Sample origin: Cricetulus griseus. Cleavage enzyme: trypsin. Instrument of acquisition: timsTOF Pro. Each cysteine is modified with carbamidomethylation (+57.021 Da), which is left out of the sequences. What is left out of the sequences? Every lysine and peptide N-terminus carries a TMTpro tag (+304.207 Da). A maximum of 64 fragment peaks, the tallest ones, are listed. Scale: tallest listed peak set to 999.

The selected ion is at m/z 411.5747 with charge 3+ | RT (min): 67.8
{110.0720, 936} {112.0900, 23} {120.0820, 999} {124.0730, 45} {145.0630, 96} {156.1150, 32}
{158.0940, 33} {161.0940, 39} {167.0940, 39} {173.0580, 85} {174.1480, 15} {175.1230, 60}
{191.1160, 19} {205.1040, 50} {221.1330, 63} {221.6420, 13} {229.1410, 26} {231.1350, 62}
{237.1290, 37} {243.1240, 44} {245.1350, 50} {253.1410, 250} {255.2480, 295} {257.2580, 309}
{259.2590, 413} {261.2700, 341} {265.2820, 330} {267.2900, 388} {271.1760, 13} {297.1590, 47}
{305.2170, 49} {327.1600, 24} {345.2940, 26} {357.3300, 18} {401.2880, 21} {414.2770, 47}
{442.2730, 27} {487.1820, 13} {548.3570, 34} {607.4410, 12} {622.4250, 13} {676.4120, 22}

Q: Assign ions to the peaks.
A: 401.2880 is y3, 548.3570 is y4, 676.4120 is y6, 442.2730 is b1, 221.6420 is b1^2, 158.0940 is y1-NH3, 271.1760 is y2-NH3, 414.2770 is a1, 110.0720 is imm(H), 120.0820 is imm(F), 305.2170 is intact tag

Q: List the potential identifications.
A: HDGAFLIR [0.98]

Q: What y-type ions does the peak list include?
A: y3, y4 and y6.

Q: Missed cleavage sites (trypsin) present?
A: None present.